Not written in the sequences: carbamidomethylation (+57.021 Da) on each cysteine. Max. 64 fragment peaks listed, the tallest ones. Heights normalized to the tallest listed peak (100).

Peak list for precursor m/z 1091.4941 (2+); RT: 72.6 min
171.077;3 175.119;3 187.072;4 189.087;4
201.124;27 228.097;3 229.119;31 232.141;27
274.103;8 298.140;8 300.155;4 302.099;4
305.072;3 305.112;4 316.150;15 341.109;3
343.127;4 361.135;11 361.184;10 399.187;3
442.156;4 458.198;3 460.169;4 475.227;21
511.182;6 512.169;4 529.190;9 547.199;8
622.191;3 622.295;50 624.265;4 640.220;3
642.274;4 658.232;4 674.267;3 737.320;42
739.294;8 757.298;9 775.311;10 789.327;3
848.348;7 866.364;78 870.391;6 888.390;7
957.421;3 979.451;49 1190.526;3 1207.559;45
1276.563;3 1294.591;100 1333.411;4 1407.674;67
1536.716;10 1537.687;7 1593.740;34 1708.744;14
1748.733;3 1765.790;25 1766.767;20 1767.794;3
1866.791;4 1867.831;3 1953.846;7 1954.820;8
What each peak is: 175.119 -> y1 +R, 232.141 -> y2 +G, 361.184 -> y3 +E, 475.227 -> y4 +N, 622.295 -> y5 +F, 737.320 -> y6 +D, 866.364 -> y7 +E, 979.451 -> y8 +I, 1207.559 -> y10 +DL, 1294.591 -> y11 +S, 1407.674 -> y12 +L, 1536.716 -> y13 +E, 1593.740 -> y14 +G, 1765.790 -> y16 +GD, 229.119 -> b2 +VE, 316.150 -> b3 +S, 775.311 -> b8, 888.390 -> b9 +L, 458.198 -> y4-NH3, 848.348 -> y7-H2O, 1190.526 -> y10-NH3, 298.140 -> b3-H2O, 399.187 -> b4-H2O, 757.298 -> b8-H2O, 870.391 -> b9-H2O, 957.421 -> b10-H2O, 201.124 -> a2, 171.077 -> int. ST-H2O, 187.072 -> int. GE, 189.087 -> int. ST, 274.103 -> int. TGD, 300.155 -> int. GEL, 302.099 -> int. DGE, 361.135 -> int. STGD
Match: VESTGDGELSDLIEDFNEGR
ID confidence: 0.99
Other possibilities: none
PTMs: none | Precursor error: +1.2 ppm | Bond coverage: 16 of 19 | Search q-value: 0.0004 | From protein: Uncharacterized protein (SMACR_08461, A0A8S8ZEN4) | Position in protein: 61-80 | Organism: Sordaria macrospora

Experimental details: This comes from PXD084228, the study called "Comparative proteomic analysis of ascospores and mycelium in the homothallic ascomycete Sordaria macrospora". Source species: Sordaria macrospora. Recorded for this sample: genotype: wild type; medium: SWG medium. Digestion: trypsin. Spectra were acquired by HCD fragmentation; the instrument was Q Exactive HF.